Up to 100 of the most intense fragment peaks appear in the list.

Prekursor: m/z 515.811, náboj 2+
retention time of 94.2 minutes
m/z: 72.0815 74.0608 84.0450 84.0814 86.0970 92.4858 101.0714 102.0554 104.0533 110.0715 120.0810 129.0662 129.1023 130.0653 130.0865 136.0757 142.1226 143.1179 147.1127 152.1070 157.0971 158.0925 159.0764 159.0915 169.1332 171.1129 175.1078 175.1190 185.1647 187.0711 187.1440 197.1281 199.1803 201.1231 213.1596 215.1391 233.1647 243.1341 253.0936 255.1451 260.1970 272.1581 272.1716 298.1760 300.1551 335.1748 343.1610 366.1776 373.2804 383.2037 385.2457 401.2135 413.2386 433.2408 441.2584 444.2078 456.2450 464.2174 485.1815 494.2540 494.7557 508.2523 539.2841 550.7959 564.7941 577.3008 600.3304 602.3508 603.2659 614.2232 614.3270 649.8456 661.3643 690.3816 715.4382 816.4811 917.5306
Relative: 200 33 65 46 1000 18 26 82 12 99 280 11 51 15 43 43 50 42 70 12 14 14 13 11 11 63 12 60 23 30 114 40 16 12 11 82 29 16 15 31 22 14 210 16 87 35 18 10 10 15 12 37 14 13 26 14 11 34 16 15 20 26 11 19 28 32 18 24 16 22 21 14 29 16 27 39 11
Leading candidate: ITTLNDLLK
Chance of being right: 99%
Could also be: n/a
Modifications: none; Calculated monoisotopic mass: 1029.6070 Da; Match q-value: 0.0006; Source protein: Apolipoprotein Ea (apoea, A0A8C4E134); Position in protein: 200-208; Protein's organism: Dicentrarchus labrax; Observed mass: 1029.607 Da; Order not fixed by the main ion series: N5-D6
Matched peaks: 74.0608 Imm-T, 84.0814 Imm-K-17, 86.0970 Imm-L/I, 129.1023 y1-18, 130.0865 y1-17, 147.1127 y1, 187.1440 a2, 197.1281 b2-18, 215.1391 b2, 260.1970 y2, 298.1760 b3-18, 343.1610 int. LND, 373.2804 y3, 444.2078 int. TLND, 456.2450 int. LNDL, 602.3508 y5, 715.4382 y6, 816.4811 y7, 917.5306 y8
Another precursor seems to contribute: TMHDELEIIEGMK [z=3] - 335.1748 y3, 464.2174 y4, 485.1815 b4, 577.3008 y5, 614.2232 b5, 690.3816 y6

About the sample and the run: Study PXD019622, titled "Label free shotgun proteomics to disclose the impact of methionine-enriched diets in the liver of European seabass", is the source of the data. The sample was obtained from Dicentrarchus labrax. The sample: material: liver; time: 85 days of feeding. Digestion protease: trypsin. Tandem mass spectra were obtained on Q Exactive.